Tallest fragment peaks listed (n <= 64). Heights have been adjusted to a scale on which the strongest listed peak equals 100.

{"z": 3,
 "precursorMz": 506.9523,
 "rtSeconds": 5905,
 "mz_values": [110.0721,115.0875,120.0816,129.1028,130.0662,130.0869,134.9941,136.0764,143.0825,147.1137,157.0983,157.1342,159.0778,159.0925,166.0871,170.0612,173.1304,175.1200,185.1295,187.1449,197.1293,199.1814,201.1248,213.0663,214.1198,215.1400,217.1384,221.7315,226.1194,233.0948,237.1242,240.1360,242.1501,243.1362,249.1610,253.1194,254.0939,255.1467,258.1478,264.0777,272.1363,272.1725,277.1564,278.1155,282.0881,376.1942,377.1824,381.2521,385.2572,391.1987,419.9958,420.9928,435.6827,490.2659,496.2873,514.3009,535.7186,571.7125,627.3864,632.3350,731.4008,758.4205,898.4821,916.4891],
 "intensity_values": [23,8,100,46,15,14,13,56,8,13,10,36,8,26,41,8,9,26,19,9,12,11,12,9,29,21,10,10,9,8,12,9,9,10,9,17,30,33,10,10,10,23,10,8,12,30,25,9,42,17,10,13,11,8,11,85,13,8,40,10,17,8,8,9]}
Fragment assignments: 175.12 -> y1 +R, 272.17 -> y2 +P, 385.26 -> y3 +L, 514.30 -> y4 +E, 627.39 -> y5 +I, 758.42 -> y6 +M, 916.49 -> y8 +GT, 214.12 -> b2 +VN, 377.18 -> b3 +Y, 490.27 -> b4 +L, 255.15 -> y2-NH3, 496.29 -> y4-H2O, 898.48 -> y8-H2O, 391.20 -> NYL internal, 136.08 -> imm. Y
Rank 1: VNYLIGTMIELPR
ID confidence: very high, 99%
Modified residues: none | Chemical formula: C69H115N17O19S | Calculated mass: 1517.8276 Da | Error: +4.9 ppm | Matched intensity: 35% | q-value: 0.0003 | Protein: Pyruvate, phosphate dikinase (ppsA, Q1Q177) | Location: 778-790 | Order not fixed by the main ion series: V1-N2, G6-T7

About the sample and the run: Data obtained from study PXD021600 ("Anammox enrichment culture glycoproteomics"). Organisms in this study: Candidatus Kuenenia stuttgartensis and Candidatus Brocadia sapporoensis. Recorded for this sample: material: enrichment culture biomass. The enzyme used for digestion was trypsin. Acquired on Q Exactive with HCD.